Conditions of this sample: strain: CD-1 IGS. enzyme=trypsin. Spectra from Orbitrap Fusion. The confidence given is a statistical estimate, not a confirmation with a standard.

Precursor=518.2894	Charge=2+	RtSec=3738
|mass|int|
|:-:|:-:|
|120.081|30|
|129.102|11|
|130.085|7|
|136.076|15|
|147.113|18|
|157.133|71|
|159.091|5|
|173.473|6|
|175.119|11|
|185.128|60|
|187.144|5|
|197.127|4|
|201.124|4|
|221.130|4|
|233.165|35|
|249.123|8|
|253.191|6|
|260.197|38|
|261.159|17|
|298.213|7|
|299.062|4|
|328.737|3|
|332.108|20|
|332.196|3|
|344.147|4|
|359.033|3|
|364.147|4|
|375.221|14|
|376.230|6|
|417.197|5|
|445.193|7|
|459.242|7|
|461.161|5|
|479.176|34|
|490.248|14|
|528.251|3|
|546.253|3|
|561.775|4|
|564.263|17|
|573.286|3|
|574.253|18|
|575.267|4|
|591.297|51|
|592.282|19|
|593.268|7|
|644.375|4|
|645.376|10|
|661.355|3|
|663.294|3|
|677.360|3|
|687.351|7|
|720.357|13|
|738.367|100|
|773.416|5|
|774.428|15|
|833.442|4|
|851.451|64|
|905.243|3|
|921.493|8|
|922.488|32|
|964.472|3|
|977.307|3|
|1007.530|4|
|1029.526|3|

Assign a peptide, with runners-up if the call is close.
- LAIFTDDIK [99%]

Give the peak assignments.
120.08 = F immonium | 129.10 = y1-H2O | 130.09 = y1-NH3 | 147.11 = y1 | 157.13 = a2 | 185.13 = b2 | 221.13 = internal FT-CO | 233.17 = internal IF-CO | 249.12 = internal FT | 260.20 = y2 | 261.16 = internal IF | 298.21 = b3 | 332.11 = internal TDD | 332.20 = internal AIF | 344.15 = internal DDI | 375.22 = y3 | 445.19 = internal TDDI | 479.18 = internal FTDD | 490.25 = y4 | 573.29 = y5-H2O | 591.30 = y5 | 661.36 = b6 | 720.36 = y6-H2O | 738.37 = y6 | 833.44 = y7-H2O | 851.45 = y7 | 922.49 = y8